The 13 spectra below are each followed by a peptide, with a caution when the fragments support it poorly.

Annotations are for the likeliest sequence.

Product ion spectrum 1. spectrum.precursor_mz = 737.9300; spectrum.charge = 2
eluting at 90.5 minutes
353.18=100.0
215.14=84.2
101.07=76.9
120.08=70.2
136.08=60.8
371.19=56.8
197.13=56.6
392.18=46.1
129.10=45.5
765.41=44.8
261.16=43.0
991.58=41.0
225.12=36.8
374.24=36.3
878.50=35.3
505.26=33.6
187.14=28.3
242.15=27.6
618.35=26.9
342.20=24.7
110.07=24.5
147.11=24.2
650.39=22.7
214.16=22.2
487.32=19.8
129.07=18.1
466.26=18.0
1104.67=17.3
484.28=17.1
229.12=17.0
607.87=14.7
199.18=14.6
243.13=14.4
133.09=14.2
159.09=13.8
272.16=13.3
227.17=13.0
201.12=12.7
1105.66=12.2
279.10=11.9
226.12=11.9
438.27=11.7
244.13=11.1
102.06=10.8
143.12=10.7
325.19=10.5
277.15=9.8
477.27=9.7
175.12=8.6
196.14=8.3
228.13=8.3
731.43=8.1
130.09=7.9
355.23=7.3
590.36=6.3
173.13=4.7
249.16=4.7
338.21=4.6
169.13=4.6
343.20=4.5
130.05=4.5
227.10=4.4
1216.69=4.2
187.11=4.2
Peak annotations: 147.11 y_1; 261.16 y_2; 374.24 y_3; 487.32 y_4; 650.39 y_5; 765.41 y_6; 878.50 y_7; 991.58 y_8; 1104.67 y_9; 243.13 b_2; 371.19 b_3; 484.28 b_4; 129.10 y_1-H2O; 130.09 y_1-NH3; 244.13 y_2-NH3; 607.87 y_10-H2O++; 225.12 b_2-H2O; 353.18 b_3-H2O; 466.26 b_4-H2O; 102.06 a_1; 215.14 a_2; 343.20 a_3; 199.18 internal IL-CO; 201.12 internal ID-CO; 214.16 internal IQ-CO; 227.17 internal IL; 228.13 internal LN; 229.12 internal ID; 242.15 internal IQ; 249.16 internal YL-CO; 277.15 internal YL; 279.10 internal DY; 342.20 internal LID; 355.23 internal IQI; 392.18 internal IDY; 505.26 internal LIDY; 101.07 Imm-Q; 136.08 Imm-Y
Candidate sequences:
1. EIQILIDYLLNK (confident)
Calculated monoisotopic mass: 1473.8443 Da
Backbone bonds with an ion: 10 of 11
Cleavage: one end was not made by the enzyme

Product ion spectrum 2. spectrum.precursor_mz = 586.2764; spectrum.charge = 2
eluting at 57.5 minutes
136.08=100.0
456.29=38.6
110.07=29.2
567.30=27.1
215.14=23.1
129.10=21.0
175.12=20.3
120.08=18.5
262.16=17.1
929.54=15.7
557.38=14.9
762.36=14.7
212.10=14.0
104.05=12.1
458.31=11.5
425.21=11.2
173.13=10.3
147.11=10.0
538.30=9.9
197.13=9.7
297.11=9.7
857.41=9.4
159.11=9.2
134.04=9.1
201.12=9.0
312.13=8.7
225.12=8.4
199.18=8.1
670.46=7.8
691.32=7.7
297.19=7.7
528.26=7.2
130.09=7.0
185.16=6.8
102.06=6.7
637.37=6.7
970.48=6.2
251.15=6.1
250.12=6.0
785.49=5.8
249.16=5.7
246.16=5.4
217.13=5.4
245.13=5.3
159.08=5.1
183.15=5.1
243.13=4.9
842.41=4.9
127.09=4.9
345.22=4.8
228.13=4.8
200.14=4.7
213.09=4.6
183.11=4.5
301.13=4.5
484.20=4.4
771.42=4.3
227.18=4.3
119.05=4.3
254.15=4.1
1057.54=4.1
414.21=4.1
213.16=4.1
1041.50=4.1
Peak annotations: 134.04 y_1; 297.11 y_2; 528.26 b_4; 691.32 b_5; 762.36 b_6; 250.12 a_2; 414.21 internal YLH; 110.07 Imm-H; 136.08 Imm-Y
Candidate sequences:
1. NYLHYALYD (leaning)

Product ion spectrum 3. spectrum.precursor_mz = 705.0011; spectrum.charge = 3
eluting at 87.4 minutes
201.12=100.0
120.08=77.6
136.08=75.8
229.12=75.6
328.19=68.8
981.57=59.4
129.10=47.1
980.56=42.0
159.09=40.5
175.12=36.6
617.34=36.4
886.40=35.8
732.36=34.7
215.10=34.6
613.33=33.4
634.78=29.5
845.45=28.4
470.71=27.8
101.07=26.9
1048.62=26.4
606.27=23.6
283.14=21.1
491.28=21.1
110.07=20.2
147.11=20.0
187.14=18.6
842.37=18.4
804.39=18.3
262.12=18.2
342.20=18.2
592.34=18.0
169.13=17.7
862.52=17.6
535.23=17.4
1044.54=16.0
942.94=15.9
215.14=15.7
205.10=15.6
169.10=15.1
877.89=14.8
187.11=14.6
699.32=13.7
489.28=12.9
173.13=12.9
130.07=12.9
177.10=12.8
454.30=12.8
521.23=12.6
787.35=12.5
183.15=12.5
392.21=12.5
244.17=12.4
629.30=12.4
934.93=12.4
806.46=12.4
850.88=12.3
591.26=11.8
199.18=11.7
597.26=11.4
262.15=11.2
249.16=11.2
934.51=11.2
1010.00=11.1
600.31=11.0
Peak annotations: 175.12 y_1; 262.15 y_2; 489.28 y_4; 617.34 y_5; 732.36 y_6; 845.45 y_7; 1044.54 y_9; 606.27 y_10++; 850.88 y_14++; 886.40 y_15++; 942.94 y_16++; 229.12 b_2; 342.20 b_3; 600.31 y_5-NH3; 597.26 y_10-H2O++; 842.37 y_14-NH3++; 877.89 y_15-NH3++; 201.12 a_2; 699.32 prec-NH3+++; 101.07 Imm-Q; 120.08 Imm-F
Candidate sequences:
1. DLLAQFVDEAQLDQNISR with a calcium ion in place of two protons (+37.947 Da) (unlocalised) (fairly confident)

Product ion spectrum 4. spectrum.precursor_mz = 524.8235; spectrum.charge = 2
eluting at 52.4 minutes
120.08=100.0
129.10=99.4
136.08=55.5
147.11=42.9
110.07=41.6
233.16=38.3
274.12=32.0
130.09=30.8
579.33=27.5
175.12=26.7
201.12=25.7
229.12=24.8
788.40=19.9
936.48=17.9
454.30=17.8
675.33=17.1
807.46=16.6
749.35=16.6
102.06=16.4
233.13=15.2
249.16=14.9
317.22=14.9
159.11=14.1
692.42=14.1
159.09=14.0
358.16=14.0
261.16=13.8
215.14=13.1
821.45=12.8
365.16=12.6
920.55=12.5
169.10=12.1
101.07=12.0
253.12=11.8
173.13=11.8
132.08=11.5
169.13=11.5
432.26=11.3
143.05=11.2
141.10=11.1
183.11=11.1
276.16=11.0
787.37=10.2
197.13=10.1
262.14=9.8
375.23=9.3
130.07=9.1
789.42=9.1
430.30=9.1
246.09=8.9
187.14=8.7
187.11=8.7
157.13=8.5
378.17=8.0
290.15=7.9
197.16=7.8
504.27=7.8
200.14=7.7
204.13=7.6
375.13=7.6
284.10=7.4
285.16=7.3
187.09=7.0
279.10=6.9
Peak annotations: 147.11 y_1; 317.22 y_3; 430.30 y_4; 807.46 y_7; 920.55 y_8; 129.10 y_1-H2O; 130.09 y_1-NH3; 136.08 Imm-Y
Candidate sequences:
1. KLDYVLGLK (fairly confident)
Calculated monoisotopic mass: 1047.6328 Da
Backbone bonds with an ion: 5 of 8
Cleavage: one end was not made by the enzyme

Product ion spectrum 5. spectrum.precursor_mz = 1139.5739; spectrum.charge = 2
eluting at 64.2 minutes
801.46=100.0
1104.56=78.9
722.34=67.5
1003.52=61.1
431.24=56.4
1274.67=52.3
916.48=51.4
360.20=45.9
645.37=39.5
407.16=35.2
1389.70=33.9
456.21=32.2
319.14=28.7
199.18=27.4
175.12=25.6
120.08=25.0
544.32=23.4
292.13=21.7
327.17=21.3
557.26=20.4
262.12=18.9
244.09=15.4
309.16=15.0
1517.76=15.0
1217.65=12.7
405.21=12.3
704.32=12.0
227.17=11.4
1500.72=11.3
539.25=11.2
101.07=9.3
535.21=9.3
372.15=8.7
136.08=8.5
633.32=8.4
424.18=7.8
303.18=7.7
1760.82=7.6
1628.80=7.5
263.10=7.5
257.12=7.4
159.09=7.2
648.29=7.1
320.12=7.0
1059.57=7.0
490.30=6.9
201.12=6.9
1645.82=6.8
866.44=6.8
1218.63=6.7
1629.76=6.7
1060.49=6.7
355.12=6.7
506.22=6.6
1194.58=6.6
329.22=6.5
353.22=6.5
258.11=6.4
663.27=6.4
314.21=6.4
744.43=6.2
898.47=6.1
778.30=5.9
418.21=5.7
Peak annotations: 175.12 y_1; 303.18 y_2; 360.20 y_3; 431.24 y_4; 544.32 y_5; 645.37 y_6; 744.43 y_7; 801.46 y_8; 916.48 y_9; 1003.52 y_10; 1104.56 y_11; 1217.65 y_12; 1274.67 y_13; 1389.70 y_14; 1517.76 y_15; 1645.82 y_16; 227.17 b_2; 314.21 b_3; 633.32 b_6; 898.47 y_9-H2O; 1500.72 y_15-NH3; 1628.80 y_16-NH3; 353.22 b_4-H2O; 199.18 a_2; 201.12 internal IS; 244.09 internal DQ; 257.12 internal QQ; 263.10 internal FD; 292.13 internal SGF; 320.12 internal GFD; 372.15 internal DQQ; 405.21 internal ISGF; 407.16 internal SGFD; 101.07 Imm-Q; 120.08 Imm-F
Candidate sequences:
1. LISGFDQQDGLTSN[Deamidated]GVTLAGQR (confident)
Calculated monoisotopic mass: 2277.1237 Da
Backbone bonds with an ion: 18 of 21

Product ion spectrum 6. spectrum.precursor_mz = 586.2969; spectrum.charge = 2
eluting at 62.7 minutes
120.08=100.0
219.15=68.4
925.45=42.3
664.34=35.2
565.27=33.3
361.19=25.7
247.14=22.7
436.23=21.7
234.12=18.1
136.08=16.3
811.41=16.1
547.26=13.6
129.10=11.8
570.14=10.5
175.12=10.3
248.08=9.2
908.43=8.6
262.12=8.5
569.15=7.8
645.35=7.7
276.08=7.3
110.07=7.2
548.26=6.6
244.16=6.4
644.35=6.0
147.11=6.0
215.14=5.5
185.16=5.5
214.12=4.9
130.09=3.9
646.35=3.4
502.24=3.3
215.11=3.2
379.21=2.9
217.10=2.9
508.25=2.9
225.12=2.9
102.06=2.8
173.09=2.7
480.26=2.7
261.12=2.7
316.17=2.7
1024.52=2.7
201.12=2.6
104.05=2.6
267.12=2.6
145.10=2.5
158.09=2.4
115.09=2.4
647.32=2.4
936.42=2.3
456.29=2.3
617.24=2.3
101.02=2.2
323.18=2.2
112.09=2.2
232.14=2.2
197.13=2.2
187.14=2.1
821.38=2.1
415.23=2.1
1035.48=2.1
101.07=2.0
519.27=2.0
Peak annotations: 175.12 y_1; 232.14 y_2; 379.21 y_3; 436.23 y_4; 565.27 y_5; 664.34 y_6; 811.41 y_7; 925.45 y_8; 1024.52 y_9; 247.14 b_2; 361.19 b_3; 508.25 b_4; 158.09 y_1-NH3; 215.11 y_2-NH3; 647.32 y_6-NH3; 908.43 y_8-NH3; 219.15 a_2; 480.26 a_4; 214.12 internal VN; 234.12 internal NF-CO; 262.12 internal NF; 112.09 Imm-R-NH3; 120.08 Imm-F
Candidate sequences:
1. FVNFVQ[Deamidated]GFGR (confident)
Calculated monoisotopic mass: 1170.5822 Da
Backbone bonds with an ion: 9 of 9

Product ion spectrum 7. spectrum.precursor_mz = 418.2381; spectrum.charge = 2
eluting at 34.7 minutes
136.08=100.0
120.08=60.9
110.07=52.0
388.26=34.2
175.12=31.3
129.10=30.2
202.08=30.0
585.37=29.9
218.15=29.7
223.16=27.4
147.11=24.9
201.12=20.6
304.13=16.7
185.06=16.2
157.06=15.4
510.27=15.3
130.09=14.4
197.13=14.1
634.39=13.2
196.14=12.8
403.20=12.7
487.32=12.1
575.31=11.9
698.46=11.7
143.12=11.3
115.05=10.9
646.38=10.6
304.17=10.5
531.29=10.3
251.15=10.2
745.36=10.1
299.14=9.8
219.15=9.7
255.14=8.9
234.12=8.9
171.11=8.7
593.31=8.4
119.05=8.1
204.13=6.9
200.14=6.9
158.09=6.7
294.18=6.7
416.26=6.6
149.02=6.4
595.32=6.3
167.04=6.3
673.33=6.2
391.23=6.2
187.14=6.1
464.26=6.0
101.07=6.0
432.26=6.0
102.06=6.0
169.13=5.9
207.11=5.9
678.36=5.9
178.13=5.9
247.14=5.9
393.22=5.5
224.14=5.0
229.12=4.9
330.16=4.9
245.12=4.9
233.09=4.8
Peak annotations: 147.11 y_1; 218.15 y_2; 388.26 y_4; 487.32 y_5; 634.39 y_6; 202.08 b_2; 129.10 y_1-H2O; 130.09 y_1-NH3; 200.14 y_2-H2O; 201.12 y_2-NH3; 185.06 b_2-NH3; 304.17 internal FVG; 120.08 Imm-F
Candidate sequences:
1. SNFVGIAK (confident)
Calculated monoisotopic mass: 834.4600 Da
Backbone bonds with an ion: 5 of 7
Cleavage: one end was not made by the enzyme

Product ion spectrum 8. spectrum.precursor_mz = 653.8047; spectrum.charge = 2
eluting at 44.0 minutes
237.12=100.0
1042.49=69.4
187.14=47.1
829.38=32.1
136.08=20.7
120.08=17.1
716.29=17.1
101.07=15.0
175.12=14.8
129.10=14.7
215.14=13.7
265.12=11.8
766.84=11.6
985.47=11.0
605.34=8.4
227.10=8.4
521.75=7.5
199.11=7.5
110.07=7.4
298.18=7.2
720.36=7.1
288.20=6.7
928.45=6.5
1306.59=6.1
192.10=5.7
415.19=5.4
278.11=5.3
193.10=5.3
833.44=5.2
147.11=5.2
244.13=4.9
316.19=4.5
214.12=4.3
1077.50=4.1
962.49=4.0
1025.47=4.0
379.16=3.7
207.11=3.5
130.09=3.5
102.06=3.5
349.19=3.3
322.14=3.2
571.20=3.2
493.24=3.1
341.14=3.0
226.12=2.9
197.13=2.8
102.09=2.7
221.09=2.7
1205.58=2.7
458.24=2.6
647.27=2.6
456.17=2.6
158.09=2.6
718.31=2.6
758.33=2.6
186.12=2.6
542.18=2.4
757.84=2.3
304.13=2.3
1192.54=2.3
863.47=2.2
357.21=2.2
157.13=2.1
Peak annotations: 175.12 y_1; 605.34 y_5; 720.36 y_6; 833.44 y_7; 962.49 y_8; 1192.54 y_10; 158.09 y_1-NH3; 1306.59 prec; 102.06 Imm-E
Candidate sequences:
1. NDDELDSNTKR (fairly confident)
Calculated monoisotopic mass: 1305.5797 Da
Backbone bonds with an ion: 6 of 10
Cleavage: one end was not made by the enzyme

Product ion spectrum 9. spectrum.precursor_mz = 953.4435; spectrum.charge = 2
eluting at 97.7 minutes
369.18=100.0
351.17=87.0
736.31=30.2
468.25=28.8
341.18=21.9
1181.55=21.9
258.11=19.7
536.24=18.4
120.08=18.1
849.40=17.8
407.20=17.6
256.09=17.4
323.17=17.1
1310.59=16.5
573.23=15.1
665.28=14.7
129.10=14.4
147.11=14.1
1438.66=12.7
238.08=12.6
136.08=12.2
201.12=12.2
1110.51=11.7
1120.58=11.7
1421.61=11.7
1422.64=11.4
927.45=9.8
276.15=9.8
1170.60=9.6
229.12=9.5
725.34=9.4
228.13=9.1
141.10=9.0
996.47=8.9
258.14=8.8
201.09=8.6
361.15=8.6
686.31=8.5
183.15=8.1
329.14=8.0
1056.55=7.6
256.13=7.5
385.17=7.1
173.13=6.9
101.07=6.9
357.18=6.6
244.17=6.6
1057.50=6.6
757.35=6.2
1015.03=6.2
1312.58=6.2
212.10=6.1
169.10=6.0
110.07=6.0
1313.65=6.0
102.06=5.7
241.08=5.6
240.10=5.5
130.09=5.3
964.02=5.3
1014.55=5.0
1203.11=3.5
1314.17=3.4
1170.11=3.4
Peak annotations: 147.11 y_1; 276.15 y_2; 407.20 y_3; 536.24 y_4; 665.28 y_5; 736.31 y_6; 849.40 y_7; 996.47 y_8; 1110.51 y_9; 1181.55 y_10; 1310.59 y_11; 1438.66 y_12; 256.09 b_3; 369.18 b_4; 468.25 b_5; 725.34 b_7; 1057.50 b_10; 1170.60 b_11; 129.10 y_1-H2O; 130.09 y_1-NH3; 258.14 y_2-H2O; 1421.61 y_12-NH3; 238.08 b_3-H2O; 351.17 b_4-H2O; 341.18 a_4; 173.13 internal SL-CO; 201.09 internal EA; 201.12 internal SL; 228.13 internal VQ; 240.10 internal QE-H2O; 258.11 internal QE; 329.14 internal QEA; 357.18 internal VQE; 101.07 Imm-Q; 102.06 Imm-E; 120.08 Imm-F
Candidate sequences:
1. AN[Ammonia-loss]SLVQEANFLAEEMEK (tentative)

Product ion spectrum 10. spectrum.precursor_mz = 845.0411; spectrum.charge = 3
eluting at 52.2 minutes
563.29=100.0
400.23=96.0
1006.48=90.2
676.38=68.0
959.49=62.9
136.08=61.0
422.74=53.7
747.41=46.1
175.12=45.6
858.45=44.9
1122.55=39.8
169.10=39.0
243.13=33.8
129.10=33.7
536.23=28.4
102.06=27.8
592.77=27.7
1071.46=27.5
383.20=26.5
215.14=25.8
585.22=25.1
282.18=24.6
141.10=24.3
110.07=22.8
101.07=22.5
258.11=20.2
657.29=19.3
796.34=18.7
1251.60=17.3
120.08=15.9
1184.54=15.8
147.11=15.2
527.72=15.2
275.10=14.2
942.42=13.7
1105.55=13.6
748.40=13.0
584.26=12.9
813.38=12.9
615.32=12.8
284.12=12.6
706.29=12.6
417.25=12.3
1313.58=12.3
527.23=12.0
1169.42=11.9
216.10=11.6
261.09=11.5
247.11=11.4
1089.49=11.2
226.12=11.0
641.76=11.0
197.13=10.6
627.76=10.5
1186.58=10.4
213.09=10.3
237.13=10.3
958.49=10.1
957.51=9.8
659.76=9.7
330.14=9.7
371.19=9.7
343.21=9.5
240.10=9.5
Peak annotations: 175.12 y_1; 400.23 y_3; 563.29 y_4; 676.38 y_5; 747.41 y_6; 422.74 y_7++; 959.49 y_8; 1122.55 y_9; 1251.60 y_10; 129.10 b_2++; 1169.42 b_9; 585.22 b_9++; 641.76 b_10++; 706.29 b_11++; 383.20 y_3-NH3; 813.38 b_7-H3PO4; 942.42 b_8-H3PO4; 1071.46 b_9-H3PO4; 536.23 b_9-H3PO4++; 1184.54 b_10-H3PO4; 592.77 b_10-H3PO4++; 1313.58 b_11-H3PO4; 657.29 b_11-H3PO4++; 796.34 b_13-H3PO4++; 141.10 internal PA-CO; 169.10 internal PA; 213.09 internal DP; 215.14 internal EL-CO; 226.12 internal PQ; 243.13 internal EL; 282.18 internal PAL; 284.12 internal DPA; 101.07 Imm-Q; 102.06 Imm-E; 136.08 Imm-Y
Candidate sequences:
1. KKENDS[Phospho]EEELEYDPALYPQR (fairly confident)
Calculated monoisotopic mass: 2532.1057 Da
Backbone bonds with an ion: 11 of 19

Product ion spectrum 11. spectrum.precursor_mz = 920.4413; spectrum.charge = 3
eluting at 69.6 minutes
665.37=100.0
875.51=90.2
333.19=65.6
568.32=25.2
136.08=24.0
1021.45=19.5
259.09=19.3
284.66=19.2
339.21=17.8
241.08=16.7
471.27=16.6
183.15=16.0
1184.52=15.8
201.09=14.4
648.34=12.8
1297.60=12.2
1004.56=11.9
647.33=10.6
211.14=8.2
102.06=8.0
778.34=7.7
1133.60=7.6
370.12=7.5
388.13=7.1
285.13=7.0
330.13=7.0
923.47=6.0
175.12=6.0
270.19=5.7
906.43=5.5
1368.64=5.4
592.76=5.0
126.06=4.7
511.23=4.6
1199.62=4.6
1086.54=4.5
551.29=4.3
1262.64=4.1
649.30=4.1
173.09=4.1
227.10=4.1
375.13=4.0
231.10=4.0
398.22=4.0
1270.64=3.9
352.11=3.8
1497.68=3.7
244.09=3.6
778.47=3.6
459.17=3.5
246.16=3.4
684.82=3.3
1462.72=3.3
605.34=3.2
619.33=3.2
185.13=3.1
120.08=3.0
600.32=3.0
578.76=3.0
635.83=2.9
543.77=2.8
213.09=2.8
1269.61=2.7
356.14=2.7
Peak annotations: 175.12 y_1; 246.16 y_2; 471.27 y_4; 568.32 y_5; 284.66 y_5++; 665.37 y_6; 333.19 y_6++; 875.51 y_8; 1004.56 y_9; 1133.60 y_10; 1262.64 y_11; 1462.72 y_13; 270.19 b_2; 647.33 b_5; 906.43 b_7; 1021.45 b_8; 511.23 b_8++; 1184.52 b_9; 592.76 b_9++; 1297.60 b_10; 649.30 b_10++; 1368.64 b_11; 684.82 b_11++; 1497.68 b_12; 551.29 y_5-NH3; 648.34 y_6-NH3; 339.21 b_3-H3PO4; 923.47 b_8-H3PO4; 1086.54 b_9-H3PO4; 543.77 b_9-H3PO4++; 1199.62 b_10-H3PO4; 600.32 b_10-H3PO4++; 635.83 b_11-H3PO4++; 619.33 a_5; 1269.61 a_10; 173.09 internal AE-CO; 183.15 internal PI-CO; 185.13 internal IA; 201.09 internal AE; 211.14 internal PI; 227.10 internal EP; 231.10 internal EE-CO; 241.08 internal EE-H2O; 244.09 internal QD; 259.09 internal EE; 330.13 internal AEE; 356.14 internal EEP; 370.12 internal EEE-H2O; 375.13 internal MQD; 388.13 internal EEE; 459.17 internal AEEE; 102.06 Imm-E; 136.08 Imm-Y
Candidate sequences:
1. RLS[Phospho]PIMQDYIAEEEEPLPPPQAR (confident)
Calculated monoisotopic mass: 2758.3037 Da
Backbone bonds with an ion: 16 of 22

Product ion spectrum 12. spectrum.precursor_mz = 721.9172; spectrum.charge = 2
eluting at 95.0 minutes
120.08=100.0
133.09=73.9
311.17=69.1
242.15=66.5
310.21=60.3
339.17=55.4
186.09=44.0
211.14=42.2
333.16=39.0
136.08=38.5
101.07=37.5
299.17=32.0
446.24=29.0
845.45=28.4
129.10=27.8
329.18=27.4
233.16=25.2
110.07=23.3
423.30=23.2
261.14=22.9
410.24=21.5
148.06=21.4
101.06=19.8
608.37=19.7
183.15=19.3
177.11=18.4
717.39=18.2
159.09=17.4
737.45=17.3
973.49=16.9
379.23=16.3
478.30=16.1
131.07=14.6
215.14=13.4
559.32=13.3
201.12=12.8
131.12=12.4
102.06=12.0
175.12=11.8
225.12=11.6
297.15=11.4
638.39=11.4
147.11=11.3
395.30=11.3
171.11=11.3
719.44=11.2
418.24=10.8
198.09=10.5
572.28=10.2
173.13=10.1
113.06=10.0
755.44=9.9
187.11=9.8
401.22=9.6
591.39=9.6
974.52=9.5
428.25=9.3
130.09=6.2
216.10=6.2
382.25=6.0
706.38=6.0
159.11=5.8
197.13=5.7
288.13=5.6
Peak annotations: 148.06 y_1; 261.14 y_2; 706.38 y_6; 242.15 b_2; 329.18 b_3; 428.25 b_4; 638.39 b_6; 737.45 b_7; 225.12 b_2-NH3; 311.17 b_3-H2O; 410.24 b_4-H2O; 719.44 b_7-H2O; 299.17 internal IGQ; 310.21 internal VPL; 333.16 internal GQF; 423.30 internal PLVI; 446.24 internal IGQF; 608.37 internal PLVIGQ; 101.07 Imm-Q; 102.06 Imm-E; 120.08 Imm-F
Candidate sequences:
1. IQSVPLVIGQFLE (confident)
Calculated monoisotopic mass: 1441.8181 Da
Backbone bonds with an ion: 7 of 12
Cleavage: one end was not made by the enzyme

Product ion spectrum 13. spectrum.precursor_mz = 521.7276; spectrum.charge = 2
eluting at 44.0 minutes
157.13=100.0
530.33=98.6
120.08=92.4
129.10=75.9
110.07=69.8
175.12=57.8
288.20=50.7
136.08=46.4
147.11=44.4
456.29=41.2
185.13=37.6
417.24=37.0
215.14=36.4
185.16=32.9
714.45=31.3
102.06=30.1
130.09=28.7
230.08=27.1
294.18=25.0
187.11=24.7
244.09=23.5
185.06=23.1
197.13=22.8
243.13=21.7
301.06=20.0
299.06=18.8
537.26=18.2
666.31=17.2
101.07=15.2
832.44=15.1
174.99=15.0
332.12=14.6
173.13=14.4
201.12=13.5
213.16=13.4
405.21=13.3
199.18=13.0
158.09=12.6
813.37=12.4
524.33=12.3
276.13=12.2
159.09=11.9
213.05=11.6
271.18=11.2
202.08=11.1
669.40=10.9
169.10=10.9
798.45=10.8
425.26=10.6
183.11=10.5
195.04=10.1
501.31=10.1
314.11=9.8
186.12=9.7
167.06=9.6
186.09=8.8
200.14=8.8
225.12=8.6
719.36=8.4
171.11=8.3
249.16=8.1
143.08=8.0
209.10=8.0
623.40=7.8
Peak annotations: 147.11 y_1; 294.18 y_2; 666.31 y_5; 813.37 y_6; 230.08 b_2; 129.10 y_1-H2O; 130.09 y_1-NH3; 405.21 y_3-NH3; 213.05 b_2-NH3; 202.08 a_2; 101.07 Imm-Q; 102.06 Imm-E; 120.08 Imm-F
Candidate sequences:
1. DNFEDQFK (fairly confident)
Calculated monoisotopic mass: 1041.4403 Da
Backbone bonds with an ion: 4 of 7
Cleavage: one end was not made by the enzyme

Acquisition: Origin (species): Drosophila melanogaster. Peptides were generated by digestion with trypsin. Spectra were recorded on Q Exactive using HCD fragmentation.